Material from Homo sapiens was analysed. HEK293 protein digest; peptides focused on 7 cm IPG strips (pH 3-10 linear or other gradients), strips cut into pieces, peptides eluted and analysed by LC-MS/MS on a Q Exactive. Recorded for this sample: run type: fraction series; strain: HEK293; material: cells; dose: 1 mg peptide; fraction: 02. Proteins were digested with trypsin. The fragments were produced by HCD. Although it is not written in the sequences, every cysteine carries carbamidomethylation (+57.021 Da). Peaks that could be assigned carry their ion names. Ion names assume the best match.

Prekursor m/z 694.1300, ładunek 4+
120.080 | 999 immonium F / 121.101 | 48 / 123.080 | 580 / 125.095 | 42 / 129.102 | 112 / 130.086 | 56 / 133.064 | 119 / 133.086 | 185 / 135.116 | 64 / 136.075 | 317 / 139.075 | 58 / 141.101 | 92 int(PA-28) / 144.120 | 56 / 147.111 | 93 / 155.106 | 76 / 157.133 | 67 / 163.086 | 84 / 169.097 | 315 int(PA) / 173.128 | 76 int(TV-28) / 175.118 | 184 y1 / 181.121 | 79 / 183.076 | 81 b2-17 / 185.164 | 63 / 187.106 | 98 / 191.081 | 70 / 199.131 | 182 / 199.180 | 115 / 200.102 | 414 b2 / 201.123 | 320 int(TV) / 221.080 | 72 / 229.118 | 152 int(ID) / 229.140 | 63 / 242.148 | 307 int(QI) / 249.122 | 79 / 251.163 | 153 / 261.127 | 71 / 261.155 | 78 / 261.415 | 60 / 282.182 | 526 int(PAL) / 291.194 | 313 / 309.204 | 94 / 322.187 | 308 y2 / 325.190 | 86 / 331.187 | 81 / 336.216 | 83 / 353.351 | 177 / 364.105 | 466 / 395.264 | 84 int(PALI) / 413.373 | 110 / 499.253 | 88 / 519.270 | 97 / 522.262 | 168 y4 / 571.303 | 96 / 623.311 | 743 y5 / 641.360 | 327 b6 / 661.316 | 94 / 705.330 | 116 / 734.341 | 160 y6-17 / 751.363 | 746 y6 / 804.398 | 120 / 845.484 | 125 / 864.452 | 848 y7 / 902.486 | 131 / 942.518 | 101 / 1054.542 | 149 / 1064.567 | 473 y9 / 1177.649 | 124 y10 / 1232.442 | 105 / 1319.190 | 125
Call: AQIQTVIDAN[Deamidated]IFPALISILQTAEFR
Match confidence: 0.60
Not ruled out: AQIQTVIDANIFPALISILQTAEFR isolated at M+1 (0.25); anything else (0.15)
A deamidated peptide is hard to tell from a heavier isotope of the unmodified one.
From protein: Importin subunit alpha-5 (KPNA1, P52294) | Residues: 371-395 | Species: Homo sapiens | Observed mass: 2772.491 Da